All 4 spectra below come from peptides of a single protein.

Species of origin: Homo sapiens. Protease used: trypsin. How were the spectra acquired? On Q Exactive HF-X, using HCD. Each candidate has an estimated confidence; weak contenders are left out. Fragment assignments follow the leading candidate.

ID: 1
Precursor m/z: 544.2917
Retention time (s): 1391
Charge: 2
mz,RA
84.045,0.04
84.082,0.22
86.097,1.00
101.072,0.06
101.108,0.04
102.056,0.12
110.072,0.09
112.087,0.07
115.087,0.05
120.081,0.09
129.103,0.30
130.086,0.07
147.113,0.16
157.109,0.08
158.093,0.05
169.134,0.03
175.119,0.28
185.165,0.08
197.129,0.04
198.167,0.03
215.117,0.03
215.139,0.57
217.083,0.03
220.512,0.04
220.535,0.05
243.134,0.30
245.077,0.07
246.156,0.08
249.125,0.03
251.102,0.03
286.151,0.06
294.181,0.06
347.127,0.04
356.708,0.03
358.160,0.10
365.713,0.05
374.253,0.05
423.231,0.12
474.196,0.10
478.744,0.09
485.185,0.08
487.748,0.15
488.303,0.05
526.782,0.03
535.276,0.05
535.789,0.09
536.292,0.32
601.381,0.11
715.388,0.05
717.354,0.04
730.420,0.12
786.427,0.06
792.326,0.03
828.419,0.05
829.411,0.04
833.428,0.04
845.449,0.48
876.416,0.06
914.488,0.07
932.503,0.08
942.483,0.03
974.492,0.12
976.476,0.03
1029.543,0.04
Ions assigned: 147.11 -> y1 | 374.25 -> y3 | 488.30 -> y4 | 601.38 -> y5 | 730.42 -> y6 | 365.71 -> y6^2 | 845.45 -> y7 | 423.23 -> y7^2 | 974.49 -> y8 | 487.75 -> y8^2 | 243.13 -> b2 | 358.16 -> b3 | 129.10 -> y1-H2O | 130.09 -> y1-NH3 | 356.71 -> y6-H2O^2 | 828.42 -> y7-NH3 | 478.74 -> y8-H2O^2 | 215.14 -> a2 | 535.28 -> precursor-H2O^2 | 217.08 -> int. ED-CO | 245.08 -> int. ED | 84.05 -> imm(E-H2O) | 84.08 -> imm(K-NH3) | 86.10 -> imm(L/I) | 101.11 -> imm(K) | 102.06 -> imm(E) | 112.09 -> imm(R-NH3)
Putative peptide: LEDELNRAK [99%]

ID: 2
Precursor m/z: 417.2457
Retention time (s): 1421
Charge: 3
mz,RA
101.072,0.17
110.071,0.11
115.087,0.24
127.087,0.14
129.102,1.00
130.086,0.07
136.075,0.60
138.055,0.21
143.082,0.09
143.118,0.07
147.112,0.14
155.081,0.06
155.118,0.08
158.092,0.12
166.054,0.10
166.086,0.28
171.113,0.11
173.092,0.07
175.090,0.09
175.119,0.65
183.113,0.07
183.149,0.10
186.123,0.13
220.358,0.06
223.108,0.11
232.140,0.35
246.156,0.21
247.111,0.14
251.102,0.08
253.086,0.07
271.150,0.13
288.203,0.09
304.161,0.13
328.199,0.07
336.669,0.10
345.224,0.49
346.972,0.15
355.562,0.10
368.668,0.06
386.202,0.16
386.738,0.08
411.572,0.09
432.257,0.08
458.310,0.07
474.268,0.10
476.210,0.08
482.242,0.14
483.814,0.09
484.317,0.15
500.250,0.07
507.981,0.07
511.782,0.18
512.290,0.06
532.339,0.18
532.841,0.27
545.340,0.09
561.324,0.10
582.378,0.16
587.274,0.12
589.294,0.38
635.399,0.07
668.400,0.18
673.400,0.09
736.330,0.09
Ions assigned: 175.12 -> y1 | 304.16 -> y2 | 432.26 -> y3 | 545.34 -> y4 | 673.40 -> y5 | 386.74 -> y6^2 | 511.78 -> y8^2 | 561.32 -> y9^2 | 158.09 -> y1-NH3 | 328.20 -> y5-H2O^2 | 411.57 -> precursor-NH3^3 | 101.07 -> imm(Q) | 136.08 -> imm(Y)
Putative peptide: KVSYVQLKER [99%]

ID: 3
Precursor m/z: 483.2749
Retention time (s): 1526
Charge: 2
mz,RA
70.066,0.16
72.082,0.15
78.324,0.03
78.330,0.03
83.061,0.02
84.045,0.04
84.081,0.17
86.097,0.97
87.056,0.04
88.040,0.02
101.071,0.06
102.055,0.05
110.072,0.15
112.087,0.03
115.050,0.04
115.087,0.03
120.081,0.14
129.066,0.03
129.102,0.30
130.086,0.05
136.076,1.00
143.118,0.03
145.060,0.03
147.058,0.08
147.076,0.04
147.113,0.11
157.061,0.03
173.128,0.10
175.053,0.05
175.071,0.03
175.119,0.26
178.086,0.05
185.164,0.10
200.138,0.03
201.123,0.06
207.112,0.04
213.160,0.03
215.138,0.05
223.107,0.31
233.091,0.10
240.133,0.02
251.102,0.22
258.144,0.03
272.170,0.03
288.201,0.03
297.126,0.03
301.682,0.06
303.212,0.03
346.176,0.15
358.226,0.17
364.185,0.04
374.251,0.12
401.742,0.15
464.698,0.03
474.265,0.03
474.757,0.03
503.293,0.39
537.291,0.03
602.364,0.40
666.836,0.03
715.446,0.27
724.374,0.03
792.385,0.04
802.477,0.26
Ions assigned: 175.12 -> y1 | 303.21 -> y2 | 374.25 -> y3 | 503.29 -> y4 | 602.36 -> y5 | 301.68 -> y5^2 | 715.45 -> y6 | 358.23 -> y6^2 | 802.48 -> y7 | 401.74 -> y7^2 | 251.10 -> b2 | 364.19 -> b3 | 233.09 -> b2-H2O | 346.18 -> b3-H2O | 223.11 -> a2 | 474.27 -> precursor-H2O^2 | 474.76 -> precursor-NH3^2 | 173.13 -> int. SL-CO | 185.16 -> int. LV-CO | 200.14 -> int. AK | 201.12 -> int. SL | 213.16 -> int. LV | 72.08 -> imm(V) | 84.05 -> imm(E-H2O) | 84.08 -> imm(K-NH3) | 86.10 -> imm(L/I) | 102.06 -> imm(E) | 112.09 -> imm(R-NH3) | 136.08 -> imm(Y)
Putative peptide: YSLVEAKR [99%]

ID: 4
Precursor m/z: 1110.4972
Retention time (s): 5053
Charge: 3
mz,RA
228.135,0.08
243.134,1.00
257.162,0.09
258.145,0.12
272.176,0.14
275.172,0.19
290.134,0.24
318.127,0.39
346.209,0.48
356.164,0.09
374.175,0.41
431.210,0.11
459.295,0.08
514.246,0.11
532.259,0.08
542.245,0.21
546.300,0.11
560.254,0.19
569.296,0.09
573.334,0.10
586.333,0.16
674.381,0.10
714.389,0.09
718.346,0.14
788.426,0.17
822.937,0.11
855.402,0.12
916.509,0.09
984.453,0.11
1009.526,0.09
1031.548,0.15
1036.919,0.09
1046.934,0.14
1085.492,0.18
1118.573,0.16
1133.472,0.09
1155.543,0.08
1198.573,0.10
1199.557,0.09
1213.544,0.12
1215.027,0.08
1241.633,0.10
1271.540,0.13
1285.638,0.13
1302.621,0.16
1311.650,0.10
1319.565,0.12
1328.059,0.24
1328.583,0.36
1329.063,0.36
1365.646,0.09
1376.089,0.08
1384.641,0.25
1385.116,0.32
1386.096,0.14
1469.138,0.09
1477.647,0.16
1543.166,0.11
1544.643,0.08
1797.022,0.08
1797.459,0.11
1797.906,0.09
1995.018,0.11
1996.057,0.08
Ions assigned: 275.17 -> y2 | 346.21 -> y3 | 459.30 -> y4 | 573.33 -> y5 | 674.38 -> y6 | 788.43 -> y7 | 916.51 -> y8 | 1031.55 -> y9 | 1118.57 -> y10 | 243.13 -> b2 | 374.18 -> b3 | 560.25 -> b4 | 1271.54 -> b20^2 | 1328.58 -> b21^2 | 257.16 -> y2-H2O | 258.15 -> y2-NH3 | 356.16 -> b3-H2O | 542.25 -> b4-H2O | 1319.57 -> b21-H2O^2 | 532.26 -> a4 | 228.14 -> int. IN | 290.13 -> int. MW-CO | 318.13 -> int. MW | 431.21 -> int. IMW
Putative peptide: EIMWINDCEEEELLYDWSDKNTNIAQK [90%]

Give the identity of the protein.
Desmoplakin (DSP, P15924).